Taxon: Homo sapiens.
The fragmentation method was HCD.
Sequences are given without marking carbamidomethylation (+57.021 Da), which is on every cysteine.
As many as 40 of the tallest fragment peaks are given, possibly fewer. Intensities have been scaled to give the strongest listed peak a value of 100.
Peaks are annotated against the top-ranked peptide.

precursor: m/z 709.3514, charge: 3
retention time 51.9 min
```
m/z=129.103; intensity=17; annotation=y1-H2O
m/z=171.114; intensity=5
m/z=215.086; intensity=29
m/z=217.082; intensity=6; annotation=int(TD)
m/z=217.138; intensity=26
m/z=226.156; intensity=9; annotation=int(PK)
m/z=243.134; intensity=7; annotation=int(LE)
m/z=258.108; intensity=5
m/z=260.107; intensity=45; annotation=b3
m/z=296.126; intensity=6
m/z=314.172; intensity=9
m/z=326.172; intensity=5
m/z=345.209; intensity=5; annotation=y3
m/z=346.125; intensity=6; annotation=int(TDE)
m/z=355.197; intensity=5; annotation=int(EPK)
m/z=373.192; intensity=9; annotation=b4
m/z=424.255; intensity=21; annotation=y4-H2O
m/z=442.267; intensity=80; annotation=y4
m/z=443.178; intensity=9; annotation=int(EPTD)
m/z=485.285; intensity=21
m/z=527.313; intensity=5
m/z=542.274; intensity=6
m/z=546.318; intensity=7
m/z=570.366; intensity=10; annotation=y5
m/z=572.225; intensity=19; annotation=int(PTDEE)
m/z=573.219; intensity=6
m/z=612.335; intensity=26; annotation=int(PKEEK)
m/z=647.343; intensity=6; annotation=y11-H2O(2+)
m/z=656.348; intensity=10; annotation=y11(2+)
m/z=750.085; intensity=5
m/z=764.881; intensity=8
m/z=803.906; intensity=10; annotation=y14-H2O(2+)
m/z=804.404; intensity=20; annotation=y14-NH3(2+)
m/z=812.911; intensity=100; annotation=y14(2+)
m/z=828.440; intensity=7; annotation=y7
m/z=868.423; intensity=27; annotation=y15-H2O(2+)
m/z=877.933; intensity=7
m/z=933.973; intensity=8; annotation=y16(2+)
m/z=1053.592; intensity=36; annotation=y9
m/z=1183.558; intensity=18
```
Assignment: GAMLEPTDEEPKEEKPPTK (confidence 99%)
Modified residues: none
Elemental formula: C91H148N22O34S
Calculated mass: 2125.0249 Da
Explained intensity: 75%
Cleavages seen: 9 of 18
Protein: X antigen family member 2 (XAGE2, Q96GT9)
Location: 24-42
Precursor neutral mass: 2125.032 Da